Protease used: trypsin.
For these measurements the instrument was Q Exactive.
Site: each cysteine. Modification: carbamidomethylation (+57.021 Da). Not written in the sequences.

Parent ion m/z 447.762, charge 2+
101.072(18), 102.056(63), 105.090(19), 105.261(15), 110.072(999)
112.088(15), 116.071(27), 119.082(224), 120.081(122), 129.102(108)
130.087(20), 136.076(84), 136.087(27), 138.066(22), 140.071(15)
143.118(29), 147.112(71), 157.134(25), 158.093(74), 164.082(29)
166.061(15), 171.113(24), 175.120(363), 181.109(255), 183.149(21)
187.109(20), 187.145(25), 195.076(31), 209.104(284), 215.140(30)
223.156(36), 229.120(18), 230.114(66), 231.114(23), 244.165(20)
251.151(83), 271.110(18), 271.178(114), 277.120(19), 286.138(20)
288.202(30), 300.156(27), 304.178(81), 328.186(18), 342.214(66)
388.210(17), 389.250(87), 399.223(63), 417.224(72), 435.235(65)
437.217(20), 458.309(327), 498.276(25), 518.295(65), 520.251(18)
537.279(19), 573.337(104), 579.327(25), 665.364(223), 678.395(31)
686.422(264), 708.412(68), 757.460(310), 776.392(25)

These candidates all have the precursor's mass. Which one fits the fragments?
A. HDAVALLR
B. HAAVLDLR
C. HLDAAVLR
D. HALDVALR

D, namely HALDVALR. Matched b and y ions: 3 for A, 5 for B, 6 for C and 8 for D.

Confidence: almost certain
Explained peaks: 110.072 = H immonium; 112.088 = R-17 immonium; 143.118 = internal VA-28; 158.093 = y1-17; 171.113 = internal VA; 175.120 = y1; 181.109 = a2; 209.104 = b2; 229.120 = internal LD; 271.178 = y2-17; 288.202 = y2; 300.156 = internal ALD; 304.178 = b3-18; 328.186 = internal LDV; 342.214 = y3-17; 399.223 = internal ALDV; 437.217 = b4; 458.309 = y4; 573.337 = y5; 686.422 = y6; 757.460 = y7